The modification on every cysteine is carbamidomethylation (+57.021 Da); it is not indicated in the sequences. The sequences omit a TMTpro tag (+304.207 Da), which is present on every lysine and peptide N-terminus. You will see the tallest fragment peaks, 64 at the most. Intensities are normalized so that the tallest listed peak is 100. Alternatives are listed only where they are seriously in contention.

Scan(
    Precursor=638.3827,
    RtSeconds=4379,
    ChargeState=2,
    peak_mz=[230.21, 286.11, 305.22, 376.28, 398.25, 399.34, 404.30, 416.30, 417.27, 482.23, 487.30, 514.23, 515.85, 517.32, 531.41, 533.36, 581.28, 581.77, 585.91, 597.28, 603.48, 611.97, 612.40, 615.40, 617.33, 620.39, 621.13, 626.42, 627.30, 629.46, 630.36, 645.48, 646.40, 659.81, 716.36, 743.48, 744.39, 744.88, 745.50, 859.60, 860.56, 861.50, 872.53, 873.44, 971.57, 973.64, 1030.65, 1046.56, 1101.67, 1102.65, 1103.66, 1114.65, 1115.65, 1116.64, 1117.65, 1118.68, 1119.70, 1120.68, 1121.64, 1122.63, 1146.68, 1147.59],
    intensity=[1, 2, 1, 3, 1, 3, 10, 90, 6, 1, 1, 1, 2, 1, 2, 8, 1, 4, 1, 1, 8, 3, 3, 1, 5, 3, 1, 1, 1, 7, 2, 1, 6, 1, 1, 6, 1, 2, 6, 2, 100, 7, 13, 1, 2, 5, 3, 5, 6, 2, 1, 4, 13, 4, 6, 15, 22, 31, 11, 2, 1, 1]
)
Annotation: {"416.30": "y4", "531.41": "y5 +D", "743.48": "y7 +IV", "872.53": "y8 +E", "404.30": "b1 +V", "533.36": "b2 +E", "646.40": "b3 +I", "745.50": "b4 +V", "860.56": "b5 +D", "973.64": "b6 +L", "1030.65": "b7 +G", "1101.67": "b8 +A", "399.34": "y4-NH3", "612.40": "y6-H2O", "376.28": "a1", "417.27": "y4 iso1", "744.39": "y7 iso1", "861.50": "b5 iso1", "873.44": "y8 iso1", "1102.65": "b8 iso1"}
Proposed sequence: VEIVDLGAR
Estimated probability: 99%
Formula: C50[13C]7H99N13[15N]2O17
Backbone bonds with an ion: 8 of 8
Observed mass: 1274.751 Da

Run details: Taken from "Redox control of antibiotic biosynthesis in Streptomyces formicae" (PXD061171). The sample was obtained from Streptomyces formicae. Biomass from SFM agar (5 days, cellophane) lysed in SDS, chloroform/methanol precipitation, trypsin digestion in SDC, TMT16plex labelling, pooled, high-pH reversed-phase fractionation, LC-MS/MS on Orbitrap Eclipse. Sample conditions: material: whole-cell biomass; medium: SFM agar; time: 5 days growth. The digesting enzyme was trypsin. Instrument and fragmentation method: Orbitrap Eclipse, CID. Fragment m/z values are accurate only to about 0.5.